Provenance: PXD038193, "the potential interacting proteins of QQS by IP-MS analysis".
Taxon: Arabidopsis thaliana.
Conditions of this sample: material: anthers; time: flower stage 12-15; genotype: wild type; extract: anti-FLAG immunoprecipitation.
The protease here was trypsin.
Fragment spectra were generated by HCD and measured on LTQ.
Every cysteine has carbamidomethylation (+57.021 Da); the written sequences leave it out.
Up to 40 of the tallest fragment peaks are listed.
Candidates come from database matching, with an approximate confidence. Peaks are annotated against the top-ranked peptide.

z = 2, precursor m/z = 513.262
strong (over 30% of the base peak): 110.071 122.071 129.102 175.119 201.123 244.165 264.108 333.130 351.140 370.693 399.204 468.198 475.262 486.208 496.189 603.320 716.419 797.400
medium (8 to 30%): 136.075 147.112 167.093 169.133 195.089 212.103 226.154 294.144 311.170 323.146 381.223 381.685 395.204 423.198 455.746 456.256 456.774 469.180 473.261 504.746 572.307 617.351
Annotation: 175.119 -> y1 +R, 475.262 -> y4 +TAQ, 603.320 -> y5 +Q, 370.693 -> y6 2+ +H, 797.400 -> y7 +G, 399.204 -> y7 2+, 455.746 -> y8 2+ +L, 423.198 -> b4, 212.103 -> b4 2+, 201.123 -> a2, 395.204 -> a4, 504.746 -> precursor-NH3 2+, 323.146 -> int. GHQ, 110.071 -> imm. H
Rank 1: DLGHQTAQR
Probability correct: 99%
PTMs: none; Theoretical neutral mass: 1024.5050 Da; Backbone bonds with an ion: 6 of 8; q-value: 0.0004; Neutral mass: 1024.509 Da; Order not shown by the fragments: T6-Q8
Likely interfering peptide: NPVVVHHPK [z=2] - 147.112 -> y1, 244.165 -> y2, 311.170 -> b3, 381.223 -> y3, 617.351 -> y5, 716.419 -> y6